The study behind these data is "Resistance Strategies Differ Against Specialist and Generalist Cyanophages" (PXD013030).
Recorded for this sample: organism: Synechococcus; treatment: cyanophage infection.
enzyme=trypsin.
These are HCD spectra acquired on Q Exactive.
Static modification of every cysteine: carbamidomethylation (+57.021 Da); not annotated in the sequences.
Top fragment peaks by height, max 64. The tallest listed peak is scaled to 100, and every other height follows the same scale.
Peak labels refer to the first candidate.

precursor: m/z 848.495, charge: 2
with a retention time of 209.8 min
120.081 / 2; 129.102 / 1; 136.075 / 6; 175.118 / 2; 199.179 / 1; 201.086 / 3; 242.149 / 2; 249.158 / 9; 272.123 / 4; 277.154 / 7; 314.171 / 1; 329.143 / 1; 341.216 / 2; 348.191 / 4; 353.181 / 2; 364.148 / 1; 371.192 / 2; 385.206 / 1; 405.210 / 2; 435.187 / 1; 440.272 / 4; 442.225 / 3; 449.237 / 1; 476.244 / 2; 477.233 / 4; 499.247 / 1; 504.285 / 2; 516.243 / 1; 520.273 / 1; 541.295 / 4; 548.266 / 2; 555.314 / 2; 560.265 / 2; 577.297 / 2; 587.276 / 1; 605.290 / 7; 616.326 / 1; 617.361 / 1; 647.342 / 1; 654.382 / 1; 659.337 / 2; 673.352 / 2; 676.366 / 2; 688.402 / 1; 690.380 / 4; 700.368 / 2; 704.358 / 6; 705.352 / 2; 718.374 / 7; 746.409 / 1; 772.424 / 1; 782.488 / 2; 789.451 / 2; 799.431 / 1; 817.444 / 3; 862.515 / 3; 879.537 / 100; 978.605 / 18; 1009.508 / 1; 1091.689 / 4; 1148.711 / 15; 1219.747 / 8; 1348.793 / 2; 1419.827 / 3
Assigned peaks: y1 (175.12), y7 (782.49), y8 (879.54), y8 2+ (440.27), y9 (978.61), y10 (1091.69), y11 (1148.71), y12 (1219.75), y13 (1348.79), y14 (1419.83), b2 (277.15), b3 (348.19), b4 (477.23), b5 (548.27), b6 (605.29), b7 (718.37), b8 (817.44), y8-NH3 (862.52), b6-H2O (587.28), b7-H2O (700.37), b8-H2O (799.43), a2 (249.16), a4 (449.24), a5 (520.27), a6 (577.30), a7 (690.38), a8 (789.45), int. AE (201.09), int. AGL (242.15), int. AEA (272.12), int. IAE (314.17), int. AEAG (329.14), int. LLN (341.22), int. EAGL (371.19), int. IAEA (385.21), immonium Y (136.08)
Top hit: YIAEAGLVPPALLNVR [almost certain, 99%]
Calculated monoisotopic mass: 1694.9719 Da; Intensity explained: 83%; Residues the ladder does not order: Y1-I2, P10-V15